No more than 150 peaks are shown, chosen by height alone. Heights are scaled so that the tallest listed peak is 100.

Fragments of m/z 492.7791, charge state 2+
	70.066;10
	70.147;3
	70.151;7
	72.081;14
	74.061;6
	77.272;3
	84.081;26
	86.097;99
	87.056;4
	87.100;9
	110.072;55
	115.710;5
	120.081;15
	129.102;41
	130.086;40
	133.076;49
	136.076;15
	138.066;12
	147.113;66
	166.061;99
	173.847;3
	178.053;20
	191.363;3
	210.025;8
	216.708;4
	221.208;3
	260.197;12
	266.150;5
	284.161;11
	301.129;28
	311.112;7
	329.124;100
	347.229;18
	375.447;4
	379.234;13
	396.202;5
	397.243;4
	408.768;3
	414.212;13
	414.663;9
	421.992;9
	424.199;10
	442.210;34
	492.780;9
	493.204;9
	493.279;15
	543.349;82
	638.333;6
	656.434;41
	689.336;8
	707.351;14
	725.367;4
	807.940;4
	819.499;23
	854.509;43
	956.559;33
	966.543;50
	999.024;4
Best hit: (+27.99)-HYLPVSIK
ID confidence: 0.85
Calculated mass: 983.5440 Da | Error: -0.4 ppm | Share of listed intensity explained: 72% | Backbone bonds with an ion: 6 of 7 | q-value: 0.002 | Neutral mass: 983.544 Da | Residues the ladder does not order: P4-V5
Fragment annotation: P immonium 70.066, V immonium 72.081, K-17 immonium 84.081, L/I immonium 86.097, L/I immonium iso1 87.100, H immonium 110.072, y(1)-18 129.102, y(1)-17 130.086, Y immonium 136.076, a(1) 138.066, y(1) 147.113, b(1) 166.061, y(2) 260.197, int. PVS-18 266.150, int. PVS 284.161, a(2) 301.129, b(2)-18 311.112, b(2) 329.124, y(3) 347.229, int. LPVS 397.243, a(3) 414.212, b(3)-18 424.199, b(3) 442.210, prec^2+ 492.780, y(5) 543.349, b(5) 638.333, y(6) 656.434, b(6)-18 707.351, b(6) 725.367, y(7) 819.499

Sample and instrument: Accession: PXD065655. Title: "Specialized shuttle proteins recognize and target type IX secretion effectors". Sample organism: Flavobacterium johnsoniae. The peptides result from digestion with trypsin. The data come from Q Exactive Plus. Fragments with a clear isotope pattern were recalculated as singly charged ions.